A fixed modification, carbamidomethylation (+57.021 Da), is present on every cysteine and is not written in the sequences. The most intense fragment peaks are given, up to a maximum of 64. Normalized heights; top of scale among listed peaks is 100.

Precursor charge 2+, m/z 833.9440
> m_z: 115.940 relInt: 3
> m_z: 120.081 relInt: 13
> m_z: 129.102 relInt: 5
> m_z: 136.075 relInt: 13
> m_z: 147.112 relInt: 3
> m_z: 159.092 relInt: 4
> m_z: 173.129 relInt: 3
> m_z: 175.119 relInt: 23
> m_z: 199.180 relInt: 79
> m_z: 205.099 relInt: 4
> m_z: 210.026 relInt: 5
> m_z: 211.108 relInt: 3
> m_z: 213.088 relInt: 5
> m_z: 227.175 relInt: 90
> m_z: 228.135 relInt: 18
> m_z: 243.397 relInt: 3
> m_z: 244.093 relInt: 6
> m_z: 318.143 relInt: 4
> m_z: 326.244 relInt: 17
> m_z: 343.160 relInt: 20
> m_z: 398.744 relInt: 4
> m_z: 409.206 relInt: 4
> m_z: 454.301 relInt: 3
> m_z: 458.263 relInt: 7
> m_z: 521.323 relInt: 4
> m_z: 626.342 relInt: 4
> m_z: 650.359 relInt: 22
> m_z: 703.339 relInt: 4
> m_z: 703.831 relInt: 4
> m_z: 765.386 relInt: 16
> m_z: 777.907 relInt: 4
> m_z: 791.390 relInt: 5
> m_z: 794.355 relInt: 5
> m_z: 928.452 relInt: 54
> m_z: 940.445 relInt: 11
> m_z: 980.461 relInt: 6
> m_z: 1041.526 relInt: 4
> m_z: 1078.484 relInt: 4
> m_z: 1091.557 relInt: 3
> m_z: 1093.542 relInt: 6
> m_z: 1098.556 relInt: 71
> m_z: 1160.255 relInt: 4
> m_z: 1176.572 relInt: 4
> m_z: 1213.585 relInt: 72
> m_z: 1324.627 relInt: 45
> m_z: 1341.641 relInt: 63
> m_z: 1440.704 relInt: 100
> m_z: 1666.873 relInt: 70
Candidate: IIVQDGIYDEFAKR
Certainty: very strong, 99%
Elemental formula: C76H119N19O23
Calculated mass: 1665.8726 Da
Error: +0.5 ppm
Matched intensity: 87%
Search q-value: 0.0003
From protein: Succinate-semialdehyde dehydrogenase (NEMVEDRAFT_v1g162370, A7RT61)
Organism: Nematostella vectensis
Annotated peaks:
immonium F	120.081
immonium Y	136.075
y1	175.119
a2	199.180
b2	227.175
internal VQ	228.135
internal QD	244.093
b3	326.244
internal VQD	343.160
b4	454.301
y4	521.323
b6	626.342
y5	650.359
y6	765.386
y7	928.452
y8	1041.526
y9	1098.556
y10	1213.585
y11-NH3	1324.627
y11	1341.641
y12	1440.704
precursor	1666.873

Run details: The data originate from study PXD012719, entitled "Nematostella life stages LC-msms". The sample originates from Nematostella vectensis. The protein sample was treated with trypsin for digestion. Instrument for these spectra: Q Exactive. Multiply charged fragments may be listed at their singly charged m/z, since the data were charge-deconvoluted.